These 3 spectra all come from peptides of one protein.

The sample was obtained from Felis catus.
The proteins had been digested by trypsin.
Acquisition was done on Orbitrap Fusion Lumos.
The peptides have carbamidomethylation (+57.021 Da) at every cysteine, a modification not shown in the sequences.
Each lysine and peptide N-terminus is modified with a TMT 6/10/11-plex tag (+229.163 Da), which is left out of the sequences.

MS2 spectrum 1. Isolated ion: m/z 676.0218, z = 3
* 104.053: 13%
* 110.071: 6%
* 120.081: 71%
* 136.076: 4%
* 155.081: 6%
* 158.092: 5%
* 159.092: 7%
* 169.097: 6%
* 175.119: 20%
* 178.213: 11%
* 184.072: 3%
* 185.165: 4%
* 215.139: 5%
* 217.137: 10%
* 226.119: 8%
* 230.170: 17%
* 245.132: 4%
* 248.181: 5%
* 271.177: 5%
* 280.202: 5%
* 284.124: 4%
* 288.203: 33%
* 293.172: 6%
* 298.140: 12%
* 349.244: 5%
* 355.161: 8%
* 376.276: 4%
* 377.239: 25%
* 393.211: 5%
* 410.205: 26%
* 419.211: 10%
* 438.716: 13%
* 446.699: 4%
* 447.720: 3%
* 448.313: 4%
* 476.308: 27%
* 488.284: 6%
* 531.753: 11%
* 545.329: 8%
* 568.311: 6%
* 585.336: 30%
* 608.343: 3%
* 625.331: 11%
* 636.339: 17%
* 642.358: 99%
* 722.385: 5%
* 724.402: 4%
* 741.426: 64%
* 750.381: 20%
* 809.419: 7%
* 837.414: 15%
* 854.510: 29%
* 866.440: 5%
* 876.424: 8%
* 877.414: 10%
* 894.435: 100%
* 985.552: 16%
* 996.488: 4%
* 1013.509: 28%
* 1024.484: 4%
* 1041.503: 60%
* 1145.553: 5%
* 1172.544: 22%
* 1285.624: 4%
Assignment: FVCNSGFMLVGPAEIR
Assignment confidence: 0.99
Peaks accounted for: b6 (894.435); y6 (642.358); imm F (120.081); y7 (741.426); b7 (1041.503); y2 (288.203); y5 (585.336); y8 (854.510); a7 (1013.509); b2 (476.308); b1 (377.239); b8 (1172.544); y1 (175.119); b4 (750.381); intact tag (230.170); b3 (636.339); y9 (985.552); b5 (837.414); imm M (104.053); int(PAE) (298.140); y6-NH3 (625.331); b6-NH3 (877.414); int(ML-CO) (217.137); int(GPAE) (355.161); b6-H2O (876.424); int(GPA) (226.119); a5 (809.419); y4 (488.284); y5-NH3 (568.311); y5 2+ (293.172); int(GP) (155.081); int(PA) (169.097); y2-NH3 (271.177); a1 (349.244); a6 (866.440); y1-NH3 (158.092); a4 (722.385); a2 (448.313); b9 (1285.624); y7-NH3 (724.402); int(ML) (245.132); b7-NH3 (1024.484); a3 (608.343)

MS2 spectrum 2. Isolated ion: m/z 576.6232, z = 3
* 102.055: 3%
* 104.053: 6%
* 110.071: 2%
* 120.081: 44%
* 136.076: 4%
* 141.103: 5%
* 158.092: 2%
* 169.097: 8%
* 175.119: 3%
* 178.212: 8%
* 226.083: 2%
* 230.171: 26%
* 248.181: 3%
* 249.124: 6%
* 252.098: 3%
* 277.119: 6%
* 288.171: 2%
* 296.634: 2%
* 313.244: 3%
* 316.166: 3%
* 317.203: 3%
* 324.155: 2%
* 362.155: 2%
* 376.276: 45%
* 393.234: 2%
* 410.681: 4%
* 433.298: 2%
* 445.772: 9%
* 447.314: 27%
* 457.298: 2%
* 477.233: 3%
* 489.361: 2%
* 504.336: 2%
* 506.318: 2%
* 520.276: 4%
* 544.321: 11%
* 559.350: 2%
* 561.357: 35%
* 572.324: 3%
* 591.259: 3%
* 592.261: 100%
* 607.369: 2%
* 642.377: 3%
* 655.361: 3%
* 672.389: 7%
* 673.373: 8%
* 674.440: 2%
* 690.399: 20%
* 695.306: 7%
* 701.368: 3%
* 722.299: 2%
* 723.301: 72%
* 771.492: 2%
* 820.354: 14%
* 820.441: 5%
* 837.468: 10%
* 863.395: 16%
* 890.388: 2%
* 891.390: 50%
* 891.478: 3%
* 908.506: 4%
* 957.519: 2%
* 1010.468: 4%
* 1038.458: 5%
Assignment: SCDMPAFENAK
Assignment confidence: 0.99
Peaks accounted for: b3 (592.261); b4 (723.301); b6 (891.390); y1 (376.276); imm F (120.081); y3 (561.357); y2 (447.314); intact tag (230.171); y4 (690.399); a6 (863.395); b5 (820.354); y5 (837.468); y4-NH3 (673.373); int(PA) (169.097); y4-H2O (672.389); a4 (695.306); int(FE) (277.119); int(FE-CO) (249.124); imm M (104.053); b7 (1038.458); y5-NH3 (820.441); int(PA-CO) (141.103); y6 (908.506); a7 (1010.468); y6-NH3 (891.478); int(PAF) (316.166); b2 (477.233); b1 (317.203); imm E (102.055)

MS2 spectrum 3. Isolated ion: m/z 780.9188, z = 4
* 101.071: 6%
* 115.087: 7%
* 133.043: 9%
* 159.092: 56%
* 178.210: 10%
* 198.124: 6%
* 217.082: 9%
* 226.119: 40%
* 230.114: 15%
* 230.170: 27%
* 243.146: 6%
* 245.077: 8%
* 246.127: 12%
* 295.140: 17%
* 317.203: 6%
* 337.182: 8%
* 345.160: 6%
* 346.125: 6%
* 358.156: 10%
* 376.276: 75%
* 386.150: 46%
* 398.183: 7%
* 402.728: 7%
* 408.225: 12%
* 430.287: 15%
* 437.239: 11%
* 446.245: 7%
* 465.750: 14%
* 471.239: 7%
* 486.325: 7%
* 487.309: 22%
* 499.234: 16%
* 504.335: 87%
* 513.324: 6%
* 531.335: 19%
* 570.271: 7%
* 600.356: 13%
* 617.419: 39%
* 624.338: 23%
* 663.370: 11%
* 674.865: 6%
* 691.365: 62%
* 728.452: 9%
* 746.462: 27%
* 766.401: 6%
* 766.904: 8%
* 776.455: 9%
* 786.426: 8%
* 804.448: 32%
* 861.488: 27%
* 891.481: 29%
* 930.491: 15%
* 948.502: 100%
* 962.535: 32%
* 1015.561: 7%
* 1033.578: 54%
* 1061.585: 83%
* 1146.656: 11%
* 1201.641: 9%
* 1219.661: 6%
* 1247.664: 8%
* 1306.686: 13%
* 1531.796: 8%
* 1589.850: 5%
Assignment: SITCISGLWTQLPQCIATDELQK
Assignment confidence: 0.99
Peaks accounted for: b7 (948.502); y2 (504.335); b8 (1061.585); y1 (376.276); b4 (691.365); imm W (159.092); y7 (1033.578); int(PQC) (386.150); int(PQ) (226.119); y3 (617.419); y6 (962.535); b5 (804.448); b6 (891.481); intact tag (230.170); y4 (746.462); y5 (861.488); y2-NH3 (487.309); b3 (531.335); int(LPQC) (499.234); b7-H2O (930.491); b2 (430.287); int(TQ) (230.114); y9 (1306.686); y8 (1146.656); a4 (663.370); imm C(cam) (133.043); a5 (776.455); int(TD) (217.082); y4-H2O (728.452); y11 2+ 13C (766.904); int(DE) (245.077); y11 (1531.796); b9 (1247.664); int(PQCIA) (570.271); y2-H2O (486.325); y7-H2O (1015.561); b1 (317.203); int(PQ-CO) (198.124); b3-H2O (513.324); imm Q (101.071); int(CIA) (345.160); int(TDE) (346.125); y11 2+ (766.401); b12 (1589.850)

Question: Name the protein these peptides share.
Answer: Sushi domain-containing protein (CFH, A0ABI7ZF47).

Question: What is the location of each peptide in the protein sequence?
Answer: FVCNSGFMLVGPAEIR (176-191), SCDMPAFENAK (508-518), SITCISGLWTQLPQCIATDELQK (730-752).

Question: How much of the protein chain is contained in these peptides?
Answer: Together they cover 50 out of 1181 residues (4%).